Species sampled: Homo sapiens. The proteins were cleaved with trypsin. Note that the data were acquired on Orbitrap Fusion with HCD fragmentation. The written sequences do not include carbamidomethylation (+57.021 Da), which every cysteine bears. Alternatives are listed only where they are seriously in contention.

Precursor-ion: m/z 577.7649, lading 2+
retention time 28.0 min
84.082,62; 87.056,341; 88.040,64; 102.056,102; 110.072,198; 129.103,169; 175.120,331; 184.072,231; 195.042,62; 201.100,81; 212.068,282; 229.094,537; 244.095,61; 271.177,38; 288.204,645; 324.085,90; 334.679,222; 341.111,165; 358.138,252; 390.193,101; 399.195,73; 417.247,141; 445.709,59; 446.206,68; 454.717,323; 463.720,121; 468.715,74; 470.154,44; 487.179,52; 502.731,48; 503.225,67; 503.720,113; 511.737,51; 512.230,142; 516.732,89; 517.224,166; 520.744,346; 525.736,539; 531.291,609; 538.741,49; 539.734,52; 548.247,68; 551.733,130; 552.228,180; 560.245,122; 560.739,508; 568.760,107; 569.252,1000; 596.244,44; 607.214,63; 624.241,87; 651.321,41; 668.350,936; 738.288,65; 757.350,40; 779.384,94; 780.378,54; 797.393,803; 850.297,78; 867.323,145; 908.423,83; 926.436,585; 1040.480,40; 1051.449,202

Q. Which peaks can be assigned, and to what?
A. 569.252 is prec-NH3(2+), 668.350 is y5, 797.393 is y6, 288.204 is y2, 531.291 is y4, 926.436 is y7, 229.094 is b2, 520.744 is y8(2+), 87.056 is a1, 175.120 is y1, 454.717 is y7-H2O(2+), 212.068 is b2-NH3, 358.138 is b3, 334.679 is y5(2+), 110.072 is imm H, 341.111 is b3-NH3, 867.323 is b7, 512.230 is y8-NH3(2+), 417.247 is y3, 463.720 is y7(2+), 568.760 is prec-H2O(2+), 102.056 is imm E, 390.193 is y6-H2O(2+), 779.384 is y6-H2O, 624.241 is b5, 908.423 is y7-H2O, 201.100 is a2, 850.297 is b7-NH3, 738.288 is b6, 607.214 is b5-NH3, 244.095 is internal NE, 487.179 is b4, 511.737 is y8-H2O(2+), 596.244 is a5, 470.154 is b4-NH3, 651.321 is y5-NH3, 1040.480 is y8, 271.177 is y2-NH3

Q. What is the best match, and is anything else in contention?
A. NNEEHNELR, 0.99

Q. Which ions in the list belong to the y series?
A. y1, y2, y3, y4, y5, y6, y7 and y8.

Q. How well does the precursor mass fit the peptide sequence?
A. Expected m/z 577.7629; deviation +3.5 ppm.